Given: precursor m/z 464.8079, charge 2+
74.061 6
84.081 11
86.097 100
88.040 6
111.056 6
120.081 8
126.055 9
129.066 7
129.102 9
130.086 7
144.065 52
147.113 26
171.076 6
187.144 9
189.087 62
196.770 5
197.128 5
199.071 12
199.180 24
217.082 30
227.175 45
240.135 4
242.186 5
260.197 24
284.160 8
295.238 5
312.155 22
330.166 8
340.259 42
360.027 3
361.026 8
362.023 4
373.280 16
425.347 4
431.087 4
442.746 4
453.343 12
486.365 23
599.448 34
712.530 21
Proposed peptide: DTLLLLLK
Reliability: 99%
Monoisotopic mass: 927.6005 Da | Precursor error: +0.8 ppm | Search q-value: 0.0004 | Measured neutral mass: 927.601 Da | Order not fixed by the main ion series: D1-T2
Ion assignments:
mz,ion
147.113,y(1)
260.197,y(2)
373.280,y(3)
486.365,y(4)
599.448,y(5)
712.530,y(6)
217.082,b(2)
330.166,b(3)
129.102,y(1)-18
130.086,y(1)-17
242.186,y(2)-18
199.071,b(2)-18
312.155,b(3)-18
88.040,a(1)
189.087,a(2)
199.180,internal-LL-28
227.175,internal-LL
340.259,internal-LLL
453.343,internal-LLLL
74.061,imm. T
84.081,imm. K-17
86.097,imm. L/I

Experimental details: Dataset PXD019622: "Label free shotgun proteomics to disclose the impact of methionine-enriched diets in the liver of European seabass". Taxonomy: Dicentrarchus labrax. European seabass juveniles were fed plant-based diets with four dietary methionine levels (0.77%, 1%, 1.36% and 1.66% w/w; 1% is the reference diet) for 85 days in triplicate tanks. Liver proteomes of three fish per tank (nine per diet) were compared by label-free shotgun proteomics to assess the hepatic response to methionine supplementation. Sample details: material: liver; time: 85 days of feeding. The peptides result from digestion with trypsin. Acquired on Q Exactive.